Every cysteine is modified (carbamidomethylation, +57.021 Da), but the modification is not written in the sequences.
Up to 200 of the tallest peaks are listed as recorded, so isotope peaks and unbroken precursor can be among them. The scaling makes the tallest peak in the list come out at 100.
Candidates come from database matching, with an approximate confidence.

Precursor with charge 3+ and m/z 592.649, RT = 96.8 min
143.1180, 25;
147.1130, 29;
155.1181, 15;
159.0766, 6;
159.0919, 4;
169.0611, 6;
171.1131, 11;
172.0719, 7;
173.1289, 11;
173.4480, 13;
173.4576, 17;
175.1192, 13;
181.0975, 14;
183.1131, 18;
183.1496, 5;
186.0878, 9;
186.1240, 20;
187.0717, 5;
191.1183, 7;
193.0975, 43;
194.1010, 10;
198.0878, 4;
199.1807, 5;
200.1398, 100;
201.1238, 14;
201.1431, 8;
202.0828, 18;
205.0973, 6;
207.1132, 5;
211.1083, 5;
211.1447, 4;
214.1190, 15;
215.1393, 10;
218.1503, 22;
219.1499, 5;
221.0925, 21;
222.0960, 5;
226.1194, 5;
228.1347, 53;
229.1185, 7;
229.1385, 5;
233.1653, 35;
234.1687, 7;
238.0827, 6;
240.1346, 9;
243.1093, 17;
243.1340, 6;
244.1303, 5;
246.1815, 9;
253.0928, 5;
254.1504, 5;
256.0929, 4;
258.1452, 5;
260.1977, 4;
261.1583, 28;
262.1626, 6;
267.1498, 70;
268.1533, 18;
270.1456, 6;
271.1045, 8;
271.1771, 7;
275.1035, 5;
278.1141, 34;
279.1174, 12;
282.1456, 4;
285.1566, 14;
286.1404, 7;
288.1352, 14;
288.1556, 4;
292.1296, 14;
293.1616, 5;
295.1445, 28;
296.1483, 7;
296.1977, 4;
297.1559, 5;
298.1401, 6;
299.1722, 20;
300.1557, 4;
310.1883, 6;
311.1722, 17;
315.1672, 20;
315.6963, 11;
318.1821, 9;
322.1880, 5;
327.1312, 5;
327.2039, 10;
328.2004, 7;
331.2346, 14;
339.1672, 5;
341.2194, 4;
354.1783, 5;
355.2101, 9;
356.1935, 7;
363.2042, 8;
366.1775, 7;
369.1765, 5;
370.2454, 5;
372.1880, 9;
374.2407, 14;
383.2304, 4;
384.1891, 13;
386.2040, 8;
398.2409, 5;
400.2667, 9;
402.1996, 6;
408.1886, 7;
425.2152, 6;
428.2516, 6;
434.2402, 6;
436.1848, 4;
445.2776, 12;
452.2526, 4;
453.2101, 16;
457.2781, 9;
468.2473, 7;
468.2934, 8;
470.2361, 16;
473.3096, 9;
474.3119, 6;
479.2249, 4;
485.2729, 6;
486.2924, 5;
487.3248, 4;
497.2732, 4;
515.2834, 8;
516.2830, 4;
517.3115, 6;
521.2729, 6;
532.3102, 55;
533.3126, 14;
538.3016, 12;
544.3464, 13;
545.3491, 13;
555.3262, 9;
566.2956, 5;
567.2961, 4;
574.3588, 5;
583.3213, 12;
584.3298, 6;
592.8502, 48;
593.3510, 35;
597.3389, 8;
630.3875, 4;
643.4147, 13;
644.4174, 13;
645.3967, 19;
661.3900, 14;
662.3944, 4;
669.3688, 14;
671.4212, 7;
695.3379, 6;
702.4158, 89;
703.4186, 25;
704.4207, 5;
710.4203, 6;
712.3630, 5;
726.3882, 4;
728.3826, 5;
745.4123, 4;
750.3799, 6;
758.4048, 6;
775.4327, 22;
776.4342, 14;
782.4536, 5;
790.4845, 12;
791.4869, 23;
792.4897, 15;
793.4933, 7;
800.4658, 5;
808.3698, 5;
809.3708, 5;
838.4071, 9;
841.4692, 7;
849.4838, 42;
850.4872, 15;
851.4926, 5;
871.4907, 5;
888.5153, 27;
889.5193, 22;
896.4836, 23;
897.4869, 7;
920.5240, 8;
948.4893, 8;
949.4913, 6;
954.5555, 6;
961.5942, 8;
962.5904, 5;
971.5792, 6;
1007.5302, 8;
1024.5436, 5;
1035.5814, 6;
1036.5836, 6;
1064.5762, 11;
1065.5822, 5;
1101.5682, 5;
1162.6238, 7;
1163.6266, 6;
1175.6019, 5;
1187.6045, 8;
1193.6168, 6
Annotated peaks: [(147.1130, "y(1)"), (218.1503, "y(2)"), (331.2346, "y(3)"), (445.2776, "y(4)"), (532.3102, "y(5)"), (645.3967, "y(6)"), (702.4158, "y(7)"), (849.4838, "y(8)"), (920.5240, "y(9)"), (1064.5762, "y(11)"), (1193.6168, "y(12)"), (228.1347, "b(2)"), (299.1722, "b(3)"), (470.2361, "b(5)"), (583.3213, "b(6)"), (712.3630, "b(7)"), (201.1238, "y(2)-NH3"), (428.2516, "y(4)-NH3"), (515.2834, "y(5)-NH3"), (258.1452, "y(5)-NH3 2+"), (452.2526, "y(9)-NH3 2+"), (1175.6019, "y(12)-H2O"), (211.1083, "b(2)-NH3"), (282.1456, "b(3)-NH3"), (453.2101, "b(5)-NH3"), (566.2956, "b(6)-NH3"), (695.3379, "b(7)-NH3"), (838.4071, "b(9)-H2O"), (200.1398, "a(2)"), (271.1771, "a(3)"), (555.3262, "a(6)"), (243.1093, "internal-ANG"), (285.1566, "internal-NGI"), (297.1559, "internal-ISN-H2O"), (300.1557, "internal-GIE"), (315.1672, "internal-ISN"), (318.1821, "internal-FGI"), (356.1935, "internal-IANG"), (372.1880, "internal-GISN"), (386.2040, "internal-SNLA"), (201.1431, "a(2) isotope"), (229.1385, "b(2) isotope"), (516.2830, "y(5)-NH3 isotope"), (533.3126, "y(5) isotope"), (567.2961, "b(6)-NH3 isotope"), (584.3298, "b(6) isotope"), (703.4186, "y(7) isotope"), (704.4207, "y(7) 2nd isotope"), (850.4872, "y(8) isotope"), (851.4926, "y(8) 2nd isotope"), (1065.5822, "y(11) isotope")]
First choice: NIANGIEGSAFGISNLAK
Conf.: confident
Next best: none in contention
PTMs: none | Cleavages seen: 14 of 17 | From protein: Hep/Hag repeat protein (HMPREF0397_0351, D5RAW6) | Species: Fusobacterium nucleatum | Residues whose order the peaks leave open: N1-I2, N4-G5, G8-S9

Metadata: The sample derives from Fusobacterium nucleatum subsp. nucleatum ATCC 23726. The digestion used trypsin. Tandem mass spectra were obtained on Orbitrap Fusion by means of HCD fragmentation.